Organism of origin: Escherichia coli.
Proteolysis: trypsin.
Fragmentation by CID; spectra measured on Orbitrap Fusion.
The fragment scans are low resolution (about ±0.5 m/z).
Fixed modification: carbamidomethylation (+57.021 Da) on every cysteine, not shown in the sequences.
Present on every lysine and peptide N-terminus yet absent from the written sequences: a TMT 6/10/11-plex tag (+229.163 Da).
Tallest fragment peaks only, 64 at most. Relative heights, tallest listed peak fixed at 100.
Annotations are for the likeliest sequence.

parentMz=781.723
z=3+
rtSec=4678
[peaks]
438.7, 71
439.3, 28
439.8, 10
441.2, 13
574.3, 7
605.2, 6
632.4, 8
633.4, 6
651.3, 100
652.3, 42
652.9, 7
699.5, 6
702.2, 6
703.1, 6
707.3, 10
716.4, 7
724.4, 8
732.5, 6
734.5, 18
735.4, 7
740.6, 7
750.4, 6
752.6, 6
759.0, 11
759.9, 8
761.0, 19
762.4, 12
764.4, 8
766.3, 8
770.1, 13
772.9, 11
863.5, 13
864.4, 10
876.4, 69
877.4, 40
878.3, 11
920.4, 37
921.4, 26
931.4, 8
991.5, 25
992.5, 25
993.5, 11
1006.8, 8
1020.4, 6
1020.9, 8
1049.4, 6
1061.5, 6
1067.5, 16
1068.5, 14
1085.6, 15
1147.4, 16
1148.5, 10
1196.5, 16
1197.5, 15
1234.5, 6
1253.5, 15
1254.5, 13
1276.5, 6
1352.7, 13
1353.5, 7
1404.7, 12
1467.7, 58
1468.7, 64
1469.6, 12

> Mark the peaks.
ion	m/z
y3	441.2
y5	651.3
y7	876.4
y7 2+	438.7
y8	991.5
y10	1147.4
y10 2+	574.3
y11	1276.5
b3	605.2
b5	863.5
b6	920.4
b7	1067.5
b8	1196.5
b9	1253.5
b10	1352.7
b11	1467.7
b16 2+	1020.9
y6-NH3	762.4
b4-H2O	716.4
b4 or b11 2+	734.5
y5 13C	652.3
y7 13C	877.4
b6 13C	921.4
y10 13C	1148.5
b8 13C	1197.5
b9 13C	1254.5
b10 13C	1353.5
b11 13C	1468.7

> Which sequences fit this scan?
LDFEEGFEGVDPQPLHER
Probability correct: 99%